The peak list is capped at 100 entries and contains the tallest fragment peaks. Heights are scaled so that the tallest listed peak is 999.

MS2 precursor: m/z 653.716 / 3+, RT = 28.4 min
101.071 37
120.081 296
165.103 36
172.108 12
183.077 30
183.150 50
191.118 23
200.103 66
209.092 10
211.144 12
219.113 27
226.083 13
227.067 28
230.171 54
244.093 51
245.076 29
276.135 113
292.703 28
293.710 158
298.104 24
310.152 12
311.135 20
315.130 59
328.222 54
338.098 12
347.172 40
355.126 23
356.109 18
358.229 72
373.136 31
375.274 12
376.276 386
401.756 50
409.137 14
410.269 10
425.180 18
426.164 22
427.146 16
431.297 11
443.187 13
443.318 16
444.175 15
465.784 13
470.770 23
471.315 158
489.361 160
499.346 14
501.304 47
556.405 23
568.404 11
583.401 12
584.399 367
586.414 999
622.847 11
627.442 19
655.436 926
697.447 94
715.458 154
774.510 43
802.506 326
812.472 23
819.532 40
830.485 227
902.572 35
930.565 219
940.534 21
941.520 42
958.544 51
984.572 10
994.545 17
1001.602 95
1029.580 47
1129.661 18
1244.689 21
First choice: (+229.16)-QLLAFQAQDEPIK(+229.16)
Assignment confidence: secure
Lower-ranked matches: n/a
Elemental formula: C84[13C]8H149N19[15N]2O25
Bonds covered: 12 of 12
Species: Chlamydomonas reinhardtii
Precursor neutral mass: 1958.126 Da
Order taken from the database: none
Peak assignments: 101.071 [Imm-Q], 120.081 [Imm-F], 172.108 [int. QA-CO], 183.150 [int. PI-CO], 191.118 [int. AF-CO], 200.103 [int. QA], 211.144 [int. PI], 219.113 [int. AF], 227.067 [int. DE-H2O], 230.171 [intact tag], 244.093 [int. QD], 245.076 [int. DE], 276.135 [int. FQ], 293.710 [y(3)++], 315.130 [int. AQD], 347.172 [int. AFQ], 355.126 [int. QDE-H2O], 358.229 [b(1)], 373.136 [int. QDE], 376.276 [y(1)], 443.187 [int. QAQD], 443.318 [a(2)], 444.175 [int. AQDE], 470.770 [y(6)-H2O++], 471.315 [b(2)], 489.361 [y(2)], 556.405 [a(3)], 568.404 [y(3)-H2O], 584.399 [b(3)], 586.414 [y(3)], 627.442 [a(4)], 655.436 [b(4)], 697.447 [y(4)-H2O], 715.458 [y(4)], 774.510 [a(5)], 802.506 [b(5)], 812.472 [y(5)-H2O], 830.485 [y(5)], 902.572 [a(6)], 930.565 [b(6)], 940.534 [y(6)-H2O], 941.520 [y(6)-NH3], 958.544 [y(6)], 984.572 [b(7)-NH3], 1001.602 [b(7)], 1029.580 [y(7)], 1129.661 [b(8)], 1244.689 [b(9)]

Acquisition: The analysed material came from Chlamydomonas reinhardtii. Sample conditions: material: extracellular vesicles from culture medium. Protease for the digest: trypsin. The instrument in this experiment was Orbitrap Fusion; ions were fragmented by HCD.